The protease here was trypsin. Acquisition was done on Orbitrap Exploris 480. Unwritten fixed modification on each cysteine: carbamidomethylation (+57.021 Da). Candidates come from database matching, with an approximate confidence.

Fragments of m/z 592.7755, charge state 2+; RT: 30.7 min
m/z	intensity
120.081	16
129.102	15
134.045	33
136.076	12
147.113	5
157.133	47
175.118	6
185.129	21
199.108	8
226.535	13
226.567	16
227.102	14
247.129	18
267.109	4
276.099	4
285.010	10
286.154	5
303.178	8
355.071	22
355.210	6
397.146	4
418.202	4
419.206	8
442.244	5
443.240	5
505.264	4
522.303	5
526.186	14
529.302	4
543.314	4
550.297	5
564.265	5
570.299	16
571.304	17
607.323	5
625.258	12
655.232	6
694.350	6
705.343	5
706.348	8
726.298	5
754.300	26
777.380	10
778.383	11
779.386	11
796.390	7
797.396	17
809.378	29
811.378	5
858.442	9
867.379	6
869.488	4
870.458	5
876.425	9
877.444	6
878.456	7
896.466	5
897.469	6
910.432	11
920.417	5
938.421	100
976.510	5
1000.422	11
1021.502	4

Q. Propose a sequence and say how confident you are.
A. AIVEHGSDELD (prob. 99%)

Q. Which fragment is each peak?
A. [(938.42, "b9"), (157.13, "a2"), (134.05, "y1"), (809.38, "b8"), (754.30, "y7-H2O"), (185.13, "b2"), (247.13, "y2"), (910.43, "a9"), (1000.42, "y9"), (694.35, "b7"), (920.42, "b9-H2O"), (607.32, "b6"), (550.30, "b5"), (522.30, "a5"), (397.15, "HGSD internal"), (267.11, "EH internal")]

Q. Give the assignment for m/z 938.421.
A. Assignment for m/z 938.421: b9, i.e. the first 9 residues (AIVEHGSDE), charge 1+.

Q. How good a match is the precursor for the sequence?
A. Since the calculated m/z is 592.7751, the error works out to +0.6 ppm.

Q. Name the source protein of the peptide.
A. Chemotaxis protein CheA (Ferpe_0477, H9UAS3), residues 103 to 113.

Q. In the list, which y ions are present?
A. y1, y2 and y9.